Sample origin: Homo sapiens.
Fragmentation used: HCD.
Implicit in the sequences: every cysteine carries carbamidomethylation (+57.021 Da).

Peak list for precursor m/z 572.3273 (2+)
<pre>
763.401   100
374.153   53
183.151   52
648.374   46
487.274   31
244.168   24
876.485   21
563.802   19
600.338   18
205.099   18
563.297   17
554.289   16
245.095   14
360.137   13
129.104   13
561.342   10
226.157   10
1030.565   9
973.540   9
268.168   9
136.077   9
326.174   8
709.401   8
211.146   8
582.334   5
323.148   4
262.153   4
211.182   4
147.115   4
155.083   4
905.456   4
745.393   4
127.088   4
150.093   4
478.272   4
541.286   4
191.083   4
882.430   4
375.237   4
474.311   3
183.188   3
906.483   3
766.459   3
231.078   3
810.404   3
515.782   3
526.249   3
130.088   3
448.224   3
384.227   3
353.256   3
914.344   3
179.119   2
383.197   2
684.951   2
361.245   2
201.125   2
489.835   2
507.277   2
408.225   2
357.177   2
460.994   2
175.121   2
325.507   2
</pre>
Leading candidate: LGPIDSSVLSR
ID confidence: 0.99
Competing matches: none in contention
PTMs: none | Chemical formula: C49H86N14O17 | Calculated mass: 1142.6295 Da | Precursor mass error: +9.2 ppm | Share of listed intensity explained: 52% | Species: Homo sapiens | Observed mass: 1142.640 Da
Ions assigned:
<pre>
763.401   100 = y7
374.153   53 = unassigned
183.151   52 = internal PI-CO
648.374   46 = y6
487.274   31 = y9++
244.168   24 = unassigned
876.485   21 = y8
563.802   19 = unassigned
600.338   18 = unassigned
205.099   18 = unassigned
563.297   17 = unassigned
554.289   16 = unassigned
245.095   14 = unassigned
360.137   13 = unassigned
129.104   13 = unassigned
561.342   10 = y5
226.157   10 = unassigned
1030.565   9 = y10
973.540   9 = y9
268.168   9 = b3
136.077   9 = unassigned
326.174   8 = internal PID
709.401   8 = unassigned
211.146   8 = internal PI
582.334   5 = unassigned
323.148   4 = unassigned
262.153   4 = y2
211.182   4 = unassigned
147.115   4 = unassigned
155.083   4 = internal GP
905.456   4 = unassigned
745.393   4 = y7-H2O
127.088   4 = internal GP-CO
150.093   4 = unassigned
478.272   4 = b5-H2O
541.286   4 = unassigned
191.083   4 = unassigned
882.430   4 = unassigned
375.237   4 = y3
474.311   3 = y4
183.188   3 = unassigned
906.483   3 = unassigned
766.459   3 = unassigned
231.078   3 = unassigned
810.404   3 = unassigned
515.782   3 = y10++
526.249   3 = unassigned
130.088   3 = unassigned
448.224   3 = unassigned
384.227   3 = unassigned
353.256   3 = unassigned
914.344   3 = unassigned
179.119   2 = unassigned
383.197   2 = internal GPID
684.951   2 = unassigned
361.245   2 = unassigned
201.125   2 = internal LS
489.835   2 = unassigned
507.277   2 = y10-NH3++
408.225   2 = unassigned
357.177   2 = unassigned
460.994   2 = unassigned
175.121   2 = y1
325.507   2 = unassigned
</pre>